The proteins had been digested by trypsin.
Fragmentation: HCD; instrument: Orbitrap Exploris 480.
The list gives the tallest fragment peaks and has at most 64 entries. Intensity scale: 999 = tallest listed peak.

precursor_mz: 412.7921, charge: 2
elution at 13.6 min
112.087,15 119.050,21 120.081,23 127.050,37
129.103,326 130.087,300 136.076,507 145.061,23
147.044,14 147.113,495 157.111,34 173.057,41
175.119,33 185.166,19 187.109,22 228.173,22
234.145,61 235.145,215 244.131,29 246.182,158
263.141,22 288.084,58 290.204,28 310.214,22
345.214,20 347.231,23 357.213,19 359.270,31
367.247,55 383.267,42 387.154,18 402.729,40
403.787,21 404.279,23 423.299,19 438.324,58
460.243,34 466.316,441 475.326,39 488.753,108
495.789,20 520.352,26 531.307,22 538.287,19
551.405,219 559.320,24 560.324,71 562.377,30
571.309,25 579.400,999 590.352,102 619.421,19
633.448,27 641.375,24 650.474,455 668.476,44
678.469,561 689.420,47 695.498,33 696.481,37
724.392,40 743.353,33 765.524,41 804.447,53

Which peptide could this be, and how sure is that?
RPLVLVK (very strong, 99%)

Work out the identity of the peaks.
579.40	b5
678.47	b6
147.11	y1
650.47	a6
466.32	b4
129.10	y1-18
130.09	y1-17
551.41	a5
246.18	y2
438.32	a4
367.25	b3
668.48	y6
359.27	y3
562.38	b5-17
290.20	b5^2
404.28	parent-17^2
228.17	y2-18
310.21	int PLV
403.79	parent-18^2
423.30	int PLVL
112.09	imm. R-17
Probably mixed in: YVGDDVDKISK (3+), giving y2 234.15, b2 263.14, y3 347.23, y4 475.33, y5 590.35, y6 689.42, y7 804.45